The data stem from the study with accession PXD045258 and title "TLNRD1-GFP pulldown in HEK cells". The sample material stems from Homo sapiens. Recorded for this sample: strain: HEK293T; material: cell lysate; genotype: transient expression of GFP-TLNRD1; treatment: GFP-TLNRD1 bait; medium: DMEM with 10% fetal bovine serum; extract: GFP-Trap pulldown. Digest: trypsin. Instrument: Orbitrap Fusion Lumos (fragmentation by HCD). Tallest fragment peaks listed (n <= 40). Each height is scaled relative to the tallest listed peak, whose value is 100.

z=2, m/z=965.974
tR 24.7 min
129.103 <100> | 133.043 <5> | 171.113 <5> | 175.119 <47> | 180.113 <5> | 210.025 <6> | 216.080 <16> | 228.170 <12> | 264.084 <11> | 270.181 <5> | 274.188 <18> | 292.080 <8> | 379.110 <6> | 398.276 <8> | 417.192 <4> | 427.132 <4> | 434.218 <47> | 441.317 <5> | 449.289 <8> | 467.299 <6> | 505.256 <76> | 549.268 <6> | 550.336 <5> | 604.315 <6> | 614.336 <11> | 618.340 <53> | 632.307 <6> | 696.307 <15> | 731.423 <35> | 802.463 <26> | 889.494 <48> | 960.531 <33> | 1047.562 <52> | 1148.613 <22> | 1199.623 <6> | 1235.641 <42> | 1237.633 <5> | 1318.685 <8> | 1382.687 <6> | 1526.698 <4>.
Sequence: LGVKC[Trioxidation]M[Oxidation]STSASALLAC[Carbamidomethyl]VR (prob. 90%)
Formula: C77H139N23O28S3 | Calculated mass: 1929.9322 Da | Source protein: Talin rod domain-containing protein 1 (TLNRD1, Q9H1K6) | Protein's organism: Homo sapiens
Peak identities:
y1	175.119
y2	274.188
y3	434.218
y4	505.256
y5	618.340
y6	731.423
y7	802.463
y8	889.494
y9	960.531
y10	1047.562
y11	1148.613
y12	1235.641
y13	1382.687
b2	171.113
b3	270.181
b4	398.276
b5	549.268
b6	696.307
y3-17	417.192
y13-64	1318.685
b6-64	632.307
VK internal	228.170
KC[Trioxidation]M[Oxidation] internal	427.132
immonium C(cam)	133.043